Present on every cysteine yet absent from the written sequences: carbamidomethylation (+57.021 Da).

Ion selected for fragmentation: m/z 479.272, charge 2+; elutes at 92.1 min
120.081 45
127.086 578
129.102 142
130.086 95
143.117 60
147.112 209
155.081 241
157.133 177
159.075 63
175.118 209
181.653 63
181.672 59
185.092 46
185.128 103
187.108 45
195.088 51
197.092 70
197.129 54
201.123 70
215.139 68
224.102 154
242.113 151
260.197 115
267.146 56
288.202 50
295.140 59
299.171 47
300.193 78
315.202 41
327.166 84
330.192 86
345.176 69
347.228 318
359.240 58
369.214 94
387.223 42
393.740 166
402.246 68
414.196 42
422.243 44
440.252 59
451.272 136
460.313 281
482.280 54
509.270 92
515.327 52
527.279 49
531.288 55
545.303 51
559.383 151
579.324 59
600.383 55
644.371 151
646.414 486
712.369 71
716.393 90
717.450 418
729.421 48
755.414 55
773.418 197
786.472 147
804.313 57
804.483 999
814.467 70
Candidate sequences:
#1 LAELGDIAR [probable]
PTMs: none; Calculated monoisotopic mass: 956.5291 Da; Share of listed intensity explained: 12%; Backbone bonds with an ion: 5 of 8; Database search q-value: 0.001; Residues the ladder does not order: L1-A2, G5-D6, I7-A8
Ions assigned: 175.118 y1; 359.240 y3; 531.288 y5; 644.371 y6; 773.418 y7; 185.128 b2; 157.133 a2
Probable co-eluting peptide: GPSASVLSLK, 2+, precursor 479.78. Ions: 147.112 y1; 155.081 b2; 242.113 b3; 260.197 y2; 347.228 y3; 460.313 y4; 559.383 y5; 646.414 y6; 717.450 y7; 804.483 y8

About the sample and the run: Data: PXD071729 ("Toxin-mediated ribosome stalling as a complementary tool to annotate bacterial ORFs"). Source species: Mycobacterium tuberculosis H37Rv. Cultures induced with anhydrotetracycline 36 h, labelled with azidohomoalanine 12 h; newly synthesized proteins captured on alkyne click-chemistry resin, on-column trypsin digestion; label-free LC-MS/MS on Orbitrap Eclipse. Digest: trypsin. The experiment used Orbitrap Eclipse as its mass spectrometer.